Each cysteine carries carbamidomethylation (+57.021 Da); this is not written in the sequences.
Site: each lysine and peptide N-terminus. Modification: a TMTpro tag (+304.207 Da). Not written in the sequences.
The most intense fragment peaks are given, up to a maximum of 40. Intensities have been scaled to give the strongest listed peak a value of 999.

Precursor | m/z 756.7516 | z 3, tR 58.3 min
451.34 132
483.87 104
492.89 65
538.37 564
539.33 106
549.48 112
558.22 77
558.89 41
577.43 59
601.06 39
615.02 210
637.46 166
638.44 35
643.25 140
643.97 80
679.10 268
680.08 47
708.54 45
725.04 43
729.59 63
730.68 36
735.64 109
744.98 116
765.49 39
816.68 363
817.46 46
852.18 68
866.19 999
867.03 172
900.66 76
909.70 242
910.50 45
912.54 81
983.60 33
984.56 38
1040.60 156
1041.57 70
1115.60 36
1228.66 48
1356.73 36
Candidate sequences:
1. GGHVDLTMLGAM[+15.9949]QVSK (prob. 99%)
PTMs: oxidation on M12
Elemental formula: C85[13C]14H168N22[15N]4O29S2
Monoisotopic mass: 2267.2263 Da
Explained intensity: 78%
Residues the ladder does not order: G1-T7
Assignments: 451.34 y1; 538.37 y2; 539.33 y2+i; 549.48 b8-H2O²⁺; 558.22 b8²⁺; 577.43 y8²⁺; 615.02 b9²⁺; 637.46 y3; 638.44 y3+i; 643.25 b10²⁺ or y9²⁺; 679.10 b11²⁺; 765.49 y4; 816.68 b13²⁺; 866.19 b14²⁺; 900.66 b15-H2O²⁺; 909.70 b15²⁺; 912.54 y5; 983.60 y6; 984.56 b7; 1040.60 y7; 1041.57 y7+i; 1115.60 b8; 1228.66 b9; 1356.73 b11

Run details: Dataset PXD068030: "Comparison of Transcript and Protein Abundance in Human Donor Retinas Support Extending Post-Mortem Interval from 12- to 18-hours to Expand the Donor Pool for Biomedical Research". Sampled organism(s): Homo sapiens. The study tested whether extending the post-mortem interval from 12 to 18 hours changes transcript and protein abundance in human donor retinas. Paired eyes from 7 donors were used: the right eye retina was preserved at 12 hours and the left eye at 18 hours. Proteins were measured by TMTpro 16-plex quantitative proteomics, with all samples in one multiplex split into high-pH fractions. The sample: material: retina (macular punch inferior to fovea); mixed in multiplex: post-mortem interval 12 h and 18 h, 7 donors; fraction: high pH fraction 30% acetonitrile. Digested with trypsin. Fragment spectra were generated by CID and measured on Orbitrap Eclipse. Fragment masses are of low resolution, good to about 0.5 m/z.